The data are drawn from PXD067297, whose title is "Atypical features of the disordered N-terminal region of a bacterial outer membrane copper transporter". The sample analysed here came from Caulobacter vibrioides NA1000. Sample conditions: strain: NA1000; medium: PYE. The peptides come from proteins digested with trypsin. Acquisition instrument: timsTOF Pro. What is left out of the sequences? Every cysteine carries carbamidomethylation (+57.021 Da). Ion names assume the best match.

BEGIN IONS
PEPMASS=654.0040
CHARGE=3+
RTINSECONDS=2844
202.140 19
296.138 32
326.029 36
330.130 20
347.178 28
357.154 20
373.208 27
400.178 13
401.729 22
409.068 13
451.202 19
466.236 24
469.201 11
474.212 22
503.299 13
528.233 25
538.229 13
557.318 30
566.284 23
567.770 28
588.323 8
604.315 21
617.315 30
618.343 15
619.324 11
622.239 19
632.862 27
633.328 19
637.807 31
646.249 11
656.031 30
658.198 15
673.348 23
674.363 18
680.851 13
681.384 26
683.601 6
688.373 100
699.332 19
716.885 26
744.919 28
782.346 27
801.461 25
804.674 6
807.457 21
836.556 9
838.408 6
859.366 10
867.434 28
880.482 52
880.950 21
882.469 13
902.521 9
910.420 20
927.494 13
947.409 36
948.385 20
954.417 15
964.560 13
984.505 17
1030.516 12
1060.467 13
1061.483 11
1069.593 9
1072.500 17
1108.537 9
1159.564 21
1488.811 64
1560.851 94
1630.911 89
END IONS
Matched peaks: 503.299 [y5] | 688.373 [y7 +AN] | 801.461 [y8 +I] | 1488.811 [y15] | 744.919 [y15 2+] | 1630.911 [y17 +AA] | 880.482 [y18 2+ +E] | 330.130 [b3 +AEE] | 947.409 [b10] | 1159.564 [b12 +IV]
Proposed sequence: AEEAAGAPLDIVIANAGVTR and a sodium ion in place of a proton (+21.982 Da), position not fixed by the fragments, probability 0.40